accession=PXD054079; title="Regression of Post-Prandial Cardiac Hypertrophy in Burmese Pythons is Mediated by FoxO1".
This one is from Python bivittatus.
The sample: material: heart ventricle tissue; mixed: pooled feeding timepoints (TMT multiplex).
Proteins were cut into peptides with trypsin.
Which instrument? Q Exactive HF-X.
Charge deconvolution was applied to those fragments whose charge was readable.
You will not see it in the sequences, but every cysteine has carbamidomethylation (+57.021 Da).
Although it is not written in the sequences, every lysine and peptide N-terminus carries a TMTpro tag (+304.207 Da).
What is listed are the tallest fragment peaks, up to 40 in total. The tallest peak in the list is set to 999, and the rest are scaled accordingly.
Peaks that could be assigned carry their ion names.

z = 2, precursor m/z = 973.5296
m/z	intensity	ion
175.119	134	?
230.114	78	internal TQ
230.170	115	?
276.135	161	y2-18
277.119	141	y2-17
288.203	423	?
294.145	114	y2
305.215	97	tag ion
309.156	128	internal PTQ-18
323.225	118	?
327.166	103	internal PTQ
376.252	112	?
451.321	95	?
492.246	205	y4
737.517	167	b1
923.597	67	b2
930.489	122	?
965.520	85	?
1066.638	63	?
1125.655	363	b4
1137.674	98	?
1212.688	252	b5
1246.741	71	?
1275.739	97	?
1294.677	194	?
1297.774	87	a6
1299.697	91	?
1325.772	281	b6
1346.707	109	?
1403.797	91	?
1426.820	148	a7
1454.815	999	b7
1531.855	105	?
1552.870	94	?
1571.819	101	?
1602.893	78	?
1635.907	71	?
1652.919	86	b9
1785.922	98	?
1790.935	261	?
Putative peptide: KWSDSLEPTQF - confident, 99%
Mods: only the fixed ones | Calculated mass: 1945.0442 Da | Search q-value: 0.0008 | Protein match: PDZ and LIM domain protein 5-like (LOC103062788, A0A9F2WB60) | Location: 239-249 | Organism: Python bivittatus | Measured neutral mass: 1945.045 Da | Order not shown by the fragments: S3-D4, P8-T9, Q10-F11